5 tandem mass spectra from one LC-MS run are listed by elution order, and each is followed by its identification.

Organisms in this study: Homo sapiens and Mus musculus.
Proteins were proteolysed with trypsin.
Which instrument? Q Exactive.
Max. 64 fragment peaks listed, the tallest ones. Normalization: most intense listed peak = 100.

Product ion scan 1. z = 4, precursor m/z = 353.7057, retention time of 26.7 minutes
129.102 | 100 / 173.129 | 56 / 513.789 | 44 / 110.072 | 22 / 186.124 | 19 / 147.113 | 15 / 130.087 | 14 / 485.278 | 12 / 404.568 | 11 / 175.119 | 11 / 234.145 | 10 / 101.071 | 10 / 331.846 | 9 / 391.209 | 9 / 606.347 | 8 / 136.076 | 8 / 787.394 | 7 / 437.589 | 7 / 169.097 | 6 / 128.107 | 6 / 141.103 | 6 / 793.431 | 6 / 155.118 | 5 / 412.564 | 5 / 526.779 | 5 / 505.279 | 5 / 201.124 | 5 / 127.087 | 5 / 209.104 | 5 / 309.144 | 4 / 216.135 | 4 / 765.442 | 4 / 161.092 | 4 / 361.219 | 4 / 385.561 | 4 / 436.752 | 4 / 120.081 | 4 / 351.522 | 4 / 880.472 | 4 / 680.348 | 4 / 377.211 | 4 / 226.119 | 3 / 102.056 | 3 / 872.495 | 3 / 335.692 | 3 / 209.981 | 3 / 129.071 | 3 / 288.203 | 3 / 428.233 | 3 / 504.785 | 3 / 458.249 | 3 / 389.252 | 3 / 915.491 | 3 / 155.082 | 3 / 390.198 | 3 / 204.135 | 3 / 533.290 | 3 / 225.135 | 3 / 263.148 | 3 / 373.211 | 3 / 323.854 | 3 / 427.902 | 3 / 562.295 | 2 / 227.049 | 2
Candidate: TVGKGPGSRPQISK (0.99)
Precursor neutral mass: 1410.794 Da
Peak assignments:
129.102 | 100 <y1-H2O> / 173.129 | 56 <a2> / 513.789 | 44 <y10²⁺> / 110.072 | 22 <unknown> / 186.124 | 19 <unknown> / 147.113 | 15 <y1> / 130.087 | 14 <y1-NH3> / 485.278 | 12 <y9²⁺> / 404.568 | 11 <y12³⁺> / 175.119 | 11 <unknown> / 234.145 | 10 <y2> / 101.071 | 10 <immonium Q> / 331.846 | 9 <unknown> / 391.209 | 9 <unknown> / 606.347 | 8 <y12²⁺> / 136.076 | 8 <unknown> / 787.394 | 7 <unknown> / 437.589 | 7 <y13³⁺> / 169.097 | 6 <unknown> / 128.107 | 6 <unknown> / 141.103 | 6 <unknown> / 793.431 | 6 <unknown> / 155.118 | 5 <unknown> / 412.564 | 5 <unknown> / 526.779 | 5 <unknown> / 505.279 | 5 <y10-NH3²⁺> / 201.124 | 5 <b2> / 127.087 | 5 <unknown> / 209.104 | 5 <unknown> / 309.144 | 4 <unknown> / 216.135 | 4 <y2-H2O> / 765.442 | 4 <unknown> / 161.092 | 4 <unknown> / 361.219 | 4 <unknown> / 385.561 | 4 <y11³⁺> / 436.752 | 4 <y8²⁺> / 120.081 | 4 <unknown> / 351.522 | 4 <unknown> / 880.472 | 4 <unknown> / 680.348 | 4 <unknown> / 377.211 | 4 <unknown> / 226.119 | 3 <unknown> / 102.056 | 3 <unknown> / 872.495 | 3 <y8> / 335.692 | 3 <unknown> / 209.981 | 3 <unknown> / 129.071 | 3 <unknown> / 288.203 | 3 <unknown> / 428.233 | 3 <unknown> / 504.785 | 3 <y10-H2O²⁺> / 458.249 | 3 <unknown> / 389.252 | 3 <unknown> / 915.491 | 3 <unknown> / 155.082 | 3 <unknown> / 390.198 | 3 <unknown> / 204.135 | 3 <unknown> / 533.290 | 3 <b11²⁺> / 225.135 | 3 <unknown> / 263.148 | 3 <unknown> / 373.211 | 3 <unknown> / 323.854 | 3 <y9³⁺> / 427.902 | 3 <unknown> / 562.295 | 2 <unknown> / 227.049 | 2 <unknown>

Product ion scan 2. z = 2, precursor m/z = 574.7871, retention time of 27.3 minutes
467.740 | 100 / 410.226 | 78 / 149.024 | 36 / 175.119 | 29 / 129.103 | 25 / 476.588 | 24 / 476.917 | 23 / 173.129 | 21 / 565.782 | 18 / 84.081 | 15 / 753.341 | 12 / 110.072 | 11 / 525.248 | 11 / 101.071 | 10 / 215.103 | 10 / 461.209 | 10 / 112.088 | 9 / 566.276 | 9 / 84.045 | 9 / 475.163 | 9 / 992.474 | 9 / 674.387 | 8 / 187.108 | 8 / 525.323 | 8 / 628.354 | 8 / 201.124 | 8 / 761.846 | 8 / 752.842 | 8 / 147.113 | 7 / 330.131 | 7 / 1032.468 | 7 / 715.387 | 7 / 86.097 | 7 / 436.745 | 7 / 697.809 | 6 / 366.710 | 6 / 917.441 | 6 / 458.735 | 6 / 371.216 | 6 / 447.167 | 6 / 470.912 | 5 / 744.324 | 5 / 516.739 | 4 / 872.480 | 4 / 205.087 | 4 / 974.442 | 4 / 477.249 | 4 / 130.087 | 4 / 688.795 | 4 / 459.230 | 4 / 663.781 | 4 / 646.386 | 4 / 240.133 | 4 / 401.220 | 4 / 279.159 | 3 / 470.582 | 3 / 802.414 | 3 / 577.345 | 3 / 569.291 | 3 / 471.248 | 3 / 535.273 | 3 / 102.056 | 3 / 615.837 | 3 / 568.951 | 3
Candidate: VDDSSGSIGRR (0.99)
Precursor neutral mass: 1147.560 Da
Peak assignments:
467.740 | 100 <y9²⁺> / 410.226 | 78 <y8²⁺> / 149.024 | 36 <unknown> / 175.119 | 29 <y1> / 129.103 | 25 <unknown> / 476.588 | 24 <unknown> / 476.917 | 23 <unknown> / 173.129 | 21 <internal SI-CO> / 565.782 | 18 <precursor-H2O²⁺> / 84.081 | 15 <unknown> / 753.341 | 12 <unknown> / 110.072 | 11 <unknown> / 525.248 | 11 <y10²⁺> / 101.071 | 10 <unknown> / 215.103 | 10 <b2> / 461.209 | 10 <unknown> / 112.088 | 9 <immonium R-NH3> / 566.276 | 9 <precursor-NH3²⁺> / 84.045 | 9 <unknown> / 475.163 | 9 <unknown> / 992.474 | 9 <unknown> / 674.387 | 8 <unknown> / 187.108 | 8 <a2> / 525.323 | 8 <unknown> / 628.354 | 8 <y6-NH3> / 201.124 | 8 <internal SI> / 761.846 | 8 <unknown> / 752.842 | 8 <unknown> / 147.113 | 7 <unknown> / 330.131 | 7 <b3> / 1032.468 | 7 <y10-NH3> / 715.387 | 7 <y7-NH3> / 86.097 | 7 <immonium L/I> / 436.745 | 7 <unknown> / 697.809 | 6 <unknown> / 366.710 | 6 <y7²⁺> / 917.441 | 6 <y9-NH3> / 458.735 | 6 <y9-H2O²⁺> / 371.216 | 6 <y3-NH3> / 447.167 | 6 <unknown> / 470.912 | 5 <unknown> / 744.324 | 5 <unknown> / 516.739 | 4 <y10-NH3²⁺> / 872.480 | 4 <unknown> / 205.087 | 4 <unknown> / 974.442 | 4 <unknown> / 477.249 | 4 <unknown> / 130.087 | 4 <unknown> / 688.795 | 4 <unknown> / 459.230 | 4 <y9-NH3²⁺> / 663.781 | 4 <unknown> / 646.386 | 4 <unknown> / 240.133 | 4 <unknown> / 401.220 | 4 <y8-H2O²⁺> / 279.159 | 3 <unknown> / 470.582 | 3 <unknown> / 802.414 | 3 <y8-NH3> / 577.345 | 3 <unknown> / 569.291 | 3 <unknown> / 471.248 | 3 <unknown> / 535.273 | 3 <unknown> / 102.056 | 3 <unknown> / 615.837 | 3 <unknown> / 568.951 | 3 <unknown>

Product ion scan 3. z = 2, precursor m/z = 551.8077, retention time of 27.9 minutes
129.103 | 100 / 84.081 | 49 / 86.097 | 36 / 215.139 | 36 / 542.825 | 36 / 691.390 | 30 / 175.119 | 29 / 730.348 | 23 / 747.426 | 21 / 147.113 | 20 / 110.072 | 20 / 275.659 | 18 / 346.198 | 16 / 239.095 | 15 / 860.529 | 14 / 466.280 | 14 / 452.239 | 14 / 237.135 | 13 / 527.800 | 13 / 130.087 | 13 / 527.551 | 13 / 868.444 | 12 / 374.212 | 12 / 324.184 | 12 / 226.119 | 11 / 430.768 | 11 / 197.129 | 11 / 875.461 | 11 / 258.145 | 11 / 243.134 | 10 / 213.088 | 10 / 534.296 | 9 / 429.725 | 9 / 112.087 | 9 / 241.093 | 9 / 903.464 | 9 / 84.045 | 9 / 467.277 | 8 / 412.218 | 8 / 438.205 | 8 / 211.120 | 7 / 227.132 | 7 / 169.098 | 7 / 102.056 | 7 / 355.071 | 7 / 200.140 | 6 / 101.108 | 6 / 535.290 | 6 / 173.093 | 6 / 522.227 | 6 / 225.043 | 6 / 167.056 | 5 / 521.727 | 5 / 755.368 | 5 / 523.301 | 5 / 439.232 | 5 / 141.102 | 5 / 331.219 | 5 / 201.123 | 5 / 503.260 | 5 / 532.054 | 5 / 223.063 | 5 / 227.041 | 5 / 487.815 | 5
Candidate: KAPDPQPPPR (0.85); alternatively something else (0.15)
Protein match: Protein PRRC2B (PRRC2B, Q5JSZ5)
Position in protein: 447-456
Precursor neutral mass: 1101.601 Da
Peak assignments:
129.103 | 100 <unknown> / 84.081 | 49 <immonium K-NH3> / 86.097 | 36 <unknown> / 215.139 | 36 <unknown> / 542.825 | 36 <unknown> / 691.390 | 30 <y6> / 175.119 | 29 <y1> / 730.348 | 23 <unknown> / 747.426 | 21 <unknown> / 147.113 | 20 <unknown> / 110.072 | 20 <unknown> / 275.659 | 18 <unknown> / 346.198 | 16 <y6²⁺> / 239.095 | 15 <unknown> / 860.529 | 14 <unknown> / 466.280 | 14 <y4> / 452.239 | 14 <y8²⁺> / 237.135 | 13 <unknown> / 527.800 | 13 <unknown> / 130.087 | 13 <unknown> / 527.551 | 13 <unknown> / 868.444 | 12 <unknown> / 374.212 | 12 <unknown> / 324.184 | 12 <unknown> / 226.119 | 11 <unknown> / 430.768 | 11 <unknown> / 197.129 | 11 <unknown> / 875.461 | 11 <unknown> / 258.145 | 11 <unknown> / 243.134 | 10 <unknown> / 213.088 | 10 <unknown> / 534.296 | 9 <unknown> / 429.725 | 9 <unknown> / 112.087 | 9 <immonium R-NH3> / 241.093 | 9 <unknown> / 903.464 | 9 <y8> / 84.045 | 9 <immonium Q-NH3> / 467.277 | 8 <unknown> / 412.218 | 8 <b4> / 438.205 | 8 <unknown> / 211.120 | 7 <unknown> / 227.132 | 7 <unknown> / 169.098 | 7 <unknown> / 102.056 | 7 <unknown> / 355.071 | 7 <unknown> / 200.140 | 6 <b2> / 101.108 | 6 <a1> / 535.290 | 6 <unknown> / 173.093 | 6 <unknown> / 522.227 | 6 <unknown> / 225.043 | 6 <unknown> / 167.056 | 5 <unknown> / 521.727 | 5 <unknown> / 755.368 | 5 <unknown> / 523.301 | 5 <unknown> / 439.232 | 5 <unknown> / 141.102 | 5 <unknown> / 331.219 | 5 <unknown> / 201.123 | 5 <unknown> / 503.260 | 5 <unknown> / 532.054 | 5 <unknown> / 223.063 | 5 <unknown> / 227.041 | 5 <unknown> / 487.815 | 5 <unknown>

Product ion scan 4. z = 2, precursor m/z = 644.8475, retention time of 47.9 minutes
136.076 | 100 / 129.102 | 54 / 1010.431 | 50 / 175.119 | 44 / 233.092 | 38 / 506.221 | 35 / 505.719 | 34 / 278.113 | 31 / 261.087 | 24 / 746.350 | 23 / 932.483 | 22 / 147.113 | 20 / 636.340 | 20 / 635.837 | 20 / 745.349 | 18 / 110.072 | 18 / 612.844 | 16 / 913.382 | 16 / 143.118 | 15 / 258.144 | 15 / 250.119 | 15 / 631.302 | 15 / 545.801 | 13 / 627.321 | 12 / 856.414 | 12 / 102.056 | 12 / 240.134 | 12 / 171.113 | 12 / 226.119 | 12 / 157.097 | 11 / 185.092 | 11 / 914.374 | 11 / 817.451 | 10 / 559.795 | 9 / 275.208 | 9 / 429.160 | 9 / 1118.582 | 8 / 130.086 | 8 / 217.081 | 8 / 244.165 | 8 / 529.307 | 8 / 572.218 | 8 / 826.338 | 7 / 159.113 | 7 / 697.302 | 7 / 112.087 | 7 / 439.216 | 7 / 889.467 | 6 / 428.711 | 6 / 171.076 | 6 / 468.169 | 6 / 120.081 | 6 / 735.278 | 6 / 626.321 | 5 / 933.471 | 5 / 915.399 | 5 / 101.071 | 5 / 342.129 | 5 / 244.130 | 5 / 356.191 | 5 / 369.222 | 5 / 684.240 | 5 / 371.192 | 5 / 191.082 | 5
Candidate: GLSVDSAQEVKR (0.90)
Precursor neutral mass: 1287.680 Da
Peak assignments:
136.076 | 100 <unknown> / 129.102 | 54 <unknown> / 1010.431 | 50 <unknown> / 175.119 | 44 <y1> / 233.092 | 38 <unknown> / 506.221 | 35 <unknown> / 505.719 | 34 <unknown> / 278.113 | 31 <unknown> / 261.087 | 24 <unknown> / 746.350 | 23 <unknown> / 932.483 | 22 <y8> / 147.113 | 20 <unknown> / 636.340 | 20 <precursor-NH3²⁺> / 635.837 | 20 <precursor-H2O²⁺> / 745.349 | 18 <unknown> / 110.072 | 18 <unknown> / 612.844 | 16 <unknown> / 913.382 | 16 <unknown> / 143.118 | 15 <a2> / 258.144 | 15 <b3> / 250.119 | 15 <unknown> / 631.302 | 15 <unknown> / 545.801 | 13 <unknown> / 627.321 | 12 <unknown> / 856.414 | 12 <unknown> / 102.056 | 12 <immonium E> / 240.134 | 12 <b3-H2O> / 171.113 | 12 <b2> / 226.119 | 12 <unknown> / 157.097 | 11 <unknown> / 185.092 | 11 <unknown> / 914.374 | 11 <unknown> / 817.451 | 10 <y7> / 559.795 | 9 <y10²⁺> / 275.208 | 9 <unknown> / 429.160 | 9 <unknown> / 1118.582 | 8 <y10> / 130.086 | 8 <unknown> / 217.081 | 8 <unknown> / 244.165 | 8 <unknown> / 529.307 | 8 <unknown> / 572.218 | 8 <unknown> / 826.338 | 7 <unknown> / 159.113 | 7 <unknown> / 697.302 | 7 <unknown> / 112.087 | 7 <immonium R-NH3> / 439.216 | 7 <unknown> / 889.467 | 6 <unknown> / 428.711 | 6 <unknown> / 171.076 | 6 <unknown> / 468.169 | 6 <unknown> / 120.081 | 6 <unknown> / 735.278 | 6 <unknown> / 626.321 | 5 <unknown> / 933.471 | 5 <unknown> / 915.399 | 5 <unknown> / 101.071 | 5 <immonium Q> / 342.129 | 5 <unknown> / 244.130 | 5 <unknown> / 356.191 | 5 <unknown> / 369.222 | 5 <unknown> / 684.240 | 5 <unknown> / 371.192 | 5 <unknown> / 191.082 | 5 <unknown>

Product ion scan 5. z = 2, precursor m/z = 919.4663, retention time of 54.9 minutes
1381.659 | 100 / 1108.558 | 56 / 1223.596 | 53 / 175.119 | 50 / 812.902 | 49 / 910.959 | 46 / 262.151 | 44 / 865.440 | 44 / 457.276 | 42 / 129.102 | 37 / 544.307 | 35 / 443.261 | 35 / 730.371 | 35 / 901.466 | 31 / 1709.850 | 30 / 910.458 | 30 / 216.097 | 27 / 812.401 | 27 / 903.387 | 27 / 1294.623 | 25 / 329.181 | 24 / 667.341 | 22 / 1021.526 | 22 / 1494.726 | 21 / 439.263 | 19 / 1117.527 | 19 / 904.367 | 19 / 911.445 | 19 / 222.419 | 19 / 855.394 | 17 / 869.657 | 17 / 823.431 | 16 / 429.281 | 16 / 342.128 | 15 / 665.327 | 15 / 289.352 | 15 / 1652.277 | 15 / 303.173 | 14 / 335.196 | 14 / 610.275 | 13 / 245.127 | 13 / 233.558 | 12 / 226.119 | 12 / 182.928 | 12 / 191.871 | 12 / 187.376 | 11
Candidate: KSQISADSGVSLTSSSQR (0.99)
Protein match: MAP kinase-activating death domain protein (MADD, Q8WXG6)
Position in protein: 1156-1173
Precursor neutral mass: 1836.918 Da
Peak assignments:
1381.659 | 100 <y14> / 1108.558 | 56 <y11> / 1223.596 | 53 <y12> / 175.119 | 50 <y1> / 812.902 | 49 <unknown> / 910.959 | 46 <precursor-NH3²⁺> / 262.151 | 44 <unknown> / 865.440 | 44 <y8> / 457.276 | 42 <b4> / 129.102 | 37 <unknown> / 544.307 | 35 <b5> / 443.261 | 35 <unknown> / 730.371 | 35 <b7> / 901.466 | 31 <unknown> / 1709.850 | 30 <y17> / 910.458 | 30 <precursor-H2O²⁺> / 216.097 | 27 <internal SQ> / 812.401 | 27 <unknown> / 903.387 | 27 <unknown> / 1294.623 | 25 <y13> / 329.181 | 24 <internal SQI> / 667.341 | 22 <unknown> / 1021.526 | 22 <y10> / 1494.726 | 21 <y15> / 439.263 | 19 <b4-H2O> / 1117.527 | 19 <unknown> / 904.367 | 19 <unknown> / 911.445 | 19 <unknown> / 222.419 | 19 <unknown> / 855.394 | 17 <unknown> / 869.657 | 17 <unknown> / 823.431 | 16 <unknown> / 429.281 | 16 <a4> / 342.128 | 15 <unknown> / 665.327 | 15 <y6> / 289.352 | 15 <unknown> / 1652.277 | 15 <unknown> / 303.173 | 14 <y2> / 335.196 | 14 <unknown> / 610.275 | 13 <unknown> / 245.127 | 13 <unknown> / 233.558 | 12 <unknown> / 226.119 | 12 <unknown> / 182.928 | 12 <unknown> / 191.871 | 12 <unknown> / 187.376 | 11 <unknown>